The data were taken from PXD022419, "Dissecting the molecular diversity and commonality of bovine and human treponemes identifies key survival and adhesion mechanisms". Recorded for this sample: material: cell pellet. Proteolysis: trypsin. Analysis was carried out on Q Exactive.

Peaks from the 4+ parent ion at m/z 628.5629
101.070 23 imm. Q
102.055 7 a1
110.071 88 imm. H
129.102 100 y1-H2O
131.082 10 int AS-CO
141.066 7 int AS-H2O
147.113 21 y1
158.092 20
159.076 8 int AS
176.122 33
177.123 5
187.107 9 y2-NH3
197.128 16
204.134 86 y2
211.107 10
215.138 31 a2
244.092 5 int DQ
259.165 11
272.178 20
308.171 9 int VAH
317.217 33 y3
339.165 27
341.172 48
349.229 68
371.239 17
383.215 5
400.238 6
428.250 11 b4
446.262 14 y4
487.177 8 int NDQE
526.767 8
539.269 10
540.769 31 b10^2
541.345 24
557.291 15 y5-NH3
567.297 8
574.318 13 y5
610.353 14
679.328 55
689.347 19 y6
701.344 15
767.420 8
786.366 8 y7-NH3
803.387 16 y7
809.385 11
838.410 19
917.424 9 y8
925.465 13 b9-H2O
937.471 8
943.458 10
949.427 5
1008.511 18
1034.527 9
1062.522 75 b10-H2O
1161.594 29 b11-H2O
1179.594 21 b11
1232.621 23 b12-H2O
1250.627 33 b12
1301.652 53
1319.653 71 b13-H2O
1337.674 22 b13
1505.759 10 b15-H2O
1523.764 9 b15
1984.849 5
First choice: EIKGSEEVAHVASVSANNDQEIGK
Confidence: very strong, 99%
Mods: none
Molecular formula: C104H171N31O41
Theoretical neutral mass: 2510.2249 Da
Error: -0.9 ppm
Share of listed intensity explained: 61%
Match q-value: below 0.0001
Source protein: Chaperonin GroEL (groEL, A0AA87TFM2)